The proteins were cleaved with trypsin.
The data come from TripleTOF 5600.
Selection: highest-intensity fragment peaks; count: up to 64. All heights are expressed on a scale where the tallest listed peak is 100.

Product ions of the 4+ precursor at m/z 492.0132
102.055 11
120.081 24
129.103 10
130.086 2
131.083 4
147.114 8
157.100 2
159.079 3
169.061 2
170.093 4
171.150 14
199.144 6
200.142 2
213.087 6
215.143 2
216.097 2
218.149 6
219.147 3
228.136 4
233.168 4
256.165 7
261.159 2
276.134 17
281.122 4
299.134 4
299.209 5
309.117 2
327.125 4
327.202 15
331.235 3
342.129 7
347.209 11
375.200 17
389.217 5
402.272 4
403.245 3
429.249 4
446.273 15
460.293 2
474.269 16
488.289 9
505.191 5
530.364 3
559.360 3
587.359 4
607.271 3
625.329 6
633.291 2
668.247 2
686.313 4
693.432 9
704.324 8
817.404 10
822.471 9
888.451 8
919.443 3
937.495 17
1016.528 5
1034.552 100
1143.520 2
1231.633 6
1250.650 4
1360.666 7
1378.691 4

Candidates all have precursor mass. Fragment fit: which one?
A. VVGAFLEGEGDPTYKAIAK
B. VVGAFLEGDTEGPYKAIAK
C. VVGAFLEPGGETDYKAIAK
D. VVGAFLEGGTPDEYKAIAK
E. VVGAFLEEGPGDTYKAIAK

Choice D, VVGAFLEGGTPDEYKAIAK. Matched ions (b and y): 14 for A, 14 for B, 13 for C, 16 for D and 13 for E.

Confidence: 99%
Marked peaks:
102.055 → imm(E)
120.081 → imm(F)
129.103 → y1-H2O
130.086 → y1-NH3
147.114 → y1
171.150 → a2
199.144 → b2
213.087 → internal-PD
216.097 → internal-GGT
218.149 → y2
228.136 → internal-VGA
256.165 → b3
261.159 → internal-FL
276.134 → internal-GAF
299.209 → a4
327.202 → b4
331.235 → y3
342.129 → internal-PDE
375.200 → internal-VGAF
389.217 → internal-GAFL
402.272 → y4
446.273 → a5
474.269 → b5
505.191 → internal-PDEY
530.364 → y5
559.360 → a6
587.359 → b6
625.329 → y12++
633.291 → internal-PDEYK
693.432 → y6
704.324 → internal-PDEYKA
822.471 → y7
937.495 → y8
1016.528 → y9-H2O
1034.552 → y9
1231.633 → y12-H2O
1360.666 → y13-H2O
1378.691 → y13